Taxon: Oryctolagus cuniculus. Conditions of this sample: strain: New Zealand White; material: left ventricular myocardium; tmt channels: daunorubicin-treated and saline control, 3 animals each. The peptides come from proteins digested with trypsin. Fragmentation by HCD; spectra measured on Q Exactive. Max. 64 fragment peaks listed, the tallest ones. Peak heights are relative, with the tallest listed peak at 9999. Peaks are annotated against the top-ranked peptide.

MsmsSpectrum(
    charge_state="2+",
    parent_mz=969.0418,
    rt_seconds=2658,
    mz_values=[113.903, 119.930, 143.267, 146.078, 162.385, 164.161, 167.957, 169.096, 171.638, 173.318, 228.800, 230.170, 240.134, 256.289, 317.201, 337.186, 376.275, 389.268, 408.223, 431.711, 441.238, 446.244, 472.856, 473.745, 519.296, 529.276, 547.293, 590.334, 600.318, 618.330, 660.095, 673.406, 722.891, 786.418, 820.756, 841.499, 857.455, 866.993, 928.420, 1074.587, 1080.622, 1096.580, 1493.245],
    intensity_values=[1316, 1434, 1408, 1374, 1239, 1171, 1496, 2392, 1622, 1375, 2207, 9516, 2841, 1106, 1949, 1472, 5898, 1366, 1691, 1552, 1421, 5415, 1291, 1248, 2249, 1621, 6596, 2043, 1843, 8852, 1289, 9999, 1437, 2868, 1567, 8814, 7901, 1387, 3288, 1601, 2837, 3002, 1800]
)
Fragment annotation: [(376.275, "y1 +K[TMT6plex]"), (673.406, "y4 +PAE"), (841.499, "y6 +PA"), (1080.622, "y9 +PAA"), (317.201, "b1 +[TMT6plex]-S"), (446.244, "b2 +E"), (547.293, "b3 +T"), (618.330, "b4 +A"), (786.418, "b6 +PA"), (857.455, "b7 +A"), (1096.580, "b10 +PAA"), (529.276, "b3-H2O"), (600.318, "b4-H2O"), (519.296, "a3"), (590.334, "a4"), (169.096, "int AP"), (240.134, "int APA"), (337.186, "int PAAP"), (408.223, "int PAAPA"), (230.170, "cleaved tag")]
Putative IDs:
1) [TMT6plex]-SETAPAAPAAPAPAEK[TMT6plex]	0.99
Formula: C80[13C]8H143N19[15N]2O27 | Monoisotopic mass: 1936.0671 Da | Cleavages seen: 9 of 15 | Neutral mass: 1936.069 Da